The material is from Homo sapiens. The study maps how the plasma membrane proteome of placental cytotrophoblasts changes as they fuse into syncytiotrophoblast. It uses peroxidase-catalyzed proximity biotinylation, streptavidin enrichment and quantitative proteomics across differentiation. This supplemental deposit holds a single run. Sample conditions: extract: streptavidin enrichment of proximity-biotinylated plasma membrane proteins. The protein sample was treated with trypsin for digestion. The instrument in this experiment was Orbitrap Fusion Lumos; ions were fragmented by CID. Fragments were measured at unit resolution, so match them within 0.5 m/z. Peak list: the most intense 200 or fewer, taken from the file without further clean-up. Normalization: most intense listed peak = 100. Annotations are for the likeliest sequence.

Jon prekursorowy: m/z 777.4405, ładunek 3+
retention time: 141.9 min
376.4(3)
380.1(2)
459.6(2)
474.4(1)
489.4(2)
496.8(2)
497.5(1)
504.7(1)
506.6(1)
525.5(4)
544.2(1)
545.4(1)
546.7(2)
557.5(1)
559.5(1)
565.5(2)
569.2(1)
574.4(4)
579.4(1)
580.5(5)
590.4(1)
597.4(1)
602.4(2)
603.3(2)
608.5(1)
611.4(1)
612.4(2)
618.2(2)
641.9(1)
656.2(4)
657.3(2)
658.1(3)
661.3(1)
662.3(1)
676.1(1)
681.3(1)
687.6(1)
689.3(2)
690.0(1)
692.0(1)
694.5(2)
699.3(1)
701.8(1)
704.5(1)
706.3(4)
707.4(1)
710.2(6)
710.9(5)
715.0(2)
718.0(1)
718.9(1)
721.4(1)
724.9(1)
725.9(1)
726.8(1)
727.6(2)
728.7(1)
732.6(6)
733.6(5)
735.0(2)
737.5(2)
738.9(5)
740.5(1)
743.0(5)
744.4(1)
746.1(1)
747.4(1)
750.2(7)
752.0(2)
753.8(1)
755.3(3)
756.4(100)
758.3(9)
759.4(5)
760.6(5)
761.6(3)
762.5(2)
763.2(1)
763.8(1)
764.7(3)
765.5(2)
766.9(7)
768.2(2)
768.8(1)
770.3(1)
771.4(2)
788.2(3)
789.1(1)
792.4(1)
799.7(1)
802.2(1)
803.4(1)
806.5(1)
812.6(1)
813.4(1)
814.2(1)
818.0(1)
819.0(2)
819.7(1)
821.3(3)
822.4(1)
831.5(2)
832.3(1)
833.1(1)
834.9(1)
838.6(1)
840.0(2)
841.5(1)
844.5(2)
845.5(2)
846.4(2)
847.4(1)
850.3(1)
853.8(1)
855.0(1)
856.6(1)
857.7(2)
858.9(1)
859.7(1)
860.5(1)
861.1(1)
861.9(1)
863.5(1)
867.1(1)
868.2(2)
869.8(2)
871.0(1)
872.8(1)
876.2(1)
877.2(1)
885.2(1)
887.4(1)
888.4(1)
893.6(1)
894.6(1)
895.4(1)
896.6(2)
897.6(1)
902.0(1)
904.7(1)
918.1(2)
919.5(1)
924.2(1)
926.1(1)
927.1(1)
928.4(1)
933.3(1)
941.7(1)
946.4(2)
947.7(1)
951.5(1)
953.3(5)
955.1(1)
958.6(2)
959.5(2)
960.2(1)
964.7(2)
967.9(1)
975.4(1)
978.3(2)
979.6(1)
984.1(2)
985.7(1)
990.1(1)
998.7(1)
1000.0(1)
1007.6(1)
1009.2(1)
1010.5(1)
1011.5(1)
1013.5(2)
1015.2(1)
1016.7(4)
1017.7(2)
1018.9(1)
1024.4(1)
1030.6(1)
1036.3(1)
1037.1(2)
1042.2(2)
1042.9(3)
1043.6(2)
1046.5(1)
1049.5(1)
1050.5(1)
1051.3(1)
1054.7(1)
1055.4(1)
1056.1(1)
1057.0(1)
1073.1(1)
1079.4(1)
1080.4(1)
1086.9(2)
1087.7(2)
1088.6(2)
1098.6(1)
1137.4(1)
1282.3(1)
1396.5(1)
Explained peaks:
y1 +K[TMT6plex]	376.4
b11++	743.0
b13++ +IK[TMT6plex]	978.3
Best hit: [TMT6plex]-SYLNMDAIM[Oxidation]EAIK[TMT6plex]K[TMT6plex]
Est. probability: 85%
Modifications: a TMT 6/10/11-plex tag on the N-terminus, oxidation on M9, a TMT 6/10/11-plex tag on K13 and a TMT 6/10/11-plex tag on K14 | Theoretical neutral mass: 2329.2994 Da | Mass error: +0.1 ppm | Intensity explained: 2% | Bond coverage: 2 of 13 | Source protein: Propionyl-CoA carboxylase alpha chain, mitochondrial (PCCA, P05165) | Neutral mass: 2329.300 Da